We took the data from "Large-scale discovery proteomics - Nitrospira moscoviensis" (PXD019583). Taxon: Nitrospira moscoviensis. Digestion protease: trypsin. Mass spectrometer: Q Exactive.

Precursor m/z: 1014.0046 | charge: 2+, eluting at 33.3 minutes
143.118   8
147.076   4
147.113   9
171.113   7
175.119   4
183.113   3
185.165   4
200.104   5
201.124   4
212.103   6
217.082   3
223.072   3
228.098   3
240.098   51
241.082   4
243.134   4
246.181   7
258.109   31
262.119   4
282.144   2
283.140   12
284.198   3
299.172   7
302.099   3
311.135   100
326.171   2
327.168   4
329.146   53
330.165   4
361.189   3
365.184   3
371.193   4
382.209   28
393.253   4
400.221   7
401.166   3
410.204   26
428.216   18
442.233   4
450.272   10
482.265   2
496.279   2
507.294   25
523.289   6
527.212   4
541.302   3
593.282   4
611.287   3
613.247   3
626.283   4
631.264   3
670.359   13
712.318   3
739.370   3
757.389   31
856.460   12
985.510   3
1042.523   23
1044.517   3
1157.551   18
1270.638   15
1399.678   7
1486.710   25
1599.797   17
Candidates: {"EQAVISEIDGEVSYGGFVK": 0.99}
Mods: none
Calculated monoisotopic mass: 2025.9895 Da
Mass error: +2.5 ppm
Backbone bonds with an ion: 15 of 18
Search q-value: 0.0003
Protein's organism: Nitrospira moscoviensis
Order not shown by the fragments: E1-Q2, E7-I8, D9-G10
Fragment ions: 143.118 int. AV-CO, 147.113 y1, 171.113 int. AV, 183.113 int. IS-H2O, 200.104 int. QA, 201.124 int. IS, 217.082 int. SE, 240.098 b2-H2O, 241.082 b2-NH3, 243.134 int. EI, 246.181 y2, 258.109 b2, 262.119 int. GGF, 284.198 int. AVI, 299.172 int. QAV, 302.099 int. DGE, 311.135 b3-H2O, 329.146 b3, 330.165 int. ISE, 361.189 int. GGFV, 393.253 y3, 400.221 a4, 401.166 int. DGEV, 410.204 b4-H2O, 428.216 b4, 450.272 y4, 507.294 y5, 523.289 b5-H2O, 541.302 b5, 670.359 y6, 739.370 b7-H2O, 757.389 y7, 856.460 y8, 985.510 y9, 1157.551 y11, 1399.678 y13, 1486.710 y14, 1599.797 y15